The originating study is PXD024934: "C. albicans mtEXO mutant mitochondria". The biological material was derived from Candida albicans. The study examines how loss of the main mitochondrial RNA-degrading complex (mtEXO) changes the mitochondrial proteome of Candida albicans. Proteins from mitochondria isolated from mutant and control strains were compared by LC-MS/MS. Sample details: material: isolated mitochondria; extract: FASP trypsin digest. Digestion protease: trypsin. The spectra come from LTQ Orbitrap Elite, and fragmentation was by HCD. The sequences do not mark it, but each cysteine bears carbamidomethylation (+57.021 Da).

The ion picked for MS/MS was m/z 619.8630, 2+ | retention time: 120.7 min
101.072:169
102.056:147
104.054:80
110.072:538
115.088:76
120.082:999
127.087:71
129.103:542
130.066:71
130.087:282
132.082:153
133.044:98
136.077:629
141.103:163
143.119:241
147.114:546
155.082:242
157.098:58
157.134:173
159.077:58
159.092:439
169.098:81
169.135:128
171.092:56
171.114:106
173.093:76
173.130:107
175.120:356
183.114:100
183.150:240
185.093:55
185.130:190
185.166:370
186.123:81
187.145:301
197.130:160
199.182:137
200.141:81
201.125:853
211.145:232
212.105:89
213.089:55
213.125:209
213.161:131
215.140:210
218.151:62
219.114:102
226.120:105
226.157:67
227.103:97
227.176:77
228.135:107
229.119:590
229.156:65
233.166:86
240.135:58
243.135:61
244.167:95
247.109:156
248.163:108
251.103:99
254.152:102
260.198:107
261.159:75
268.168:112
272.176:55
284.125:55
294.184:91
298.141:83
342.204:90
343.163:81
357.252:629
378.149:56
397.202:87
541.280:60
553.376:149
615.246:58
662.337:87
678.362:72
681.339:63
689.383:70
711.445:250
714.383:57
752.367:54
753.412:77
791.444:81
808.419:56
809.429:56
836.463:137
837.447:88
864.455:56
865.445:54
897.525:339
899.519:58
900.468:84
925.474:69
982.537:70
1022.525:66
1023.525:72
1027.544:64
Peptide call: DLIWGTPVPLK (near certain)
PTMs: none
Elemental formula: C60H95N13O15
Mass error: +3.5 ppm
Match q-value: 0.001
Observed mass: 1237.711 Da
Order not fixed by the main ion series: D1-L2, G5-T6, P7-V8
Fragment annotation:
129.103 y1-H2O
130.087 y1-NH3
147.114 y1
159.092 imm W
201.125 a2
229.119 b2
260.198 y2
294.184 internal PVP
342.204 b3
357.252 y3
553.376 y5
711.445 y7
897.525 y8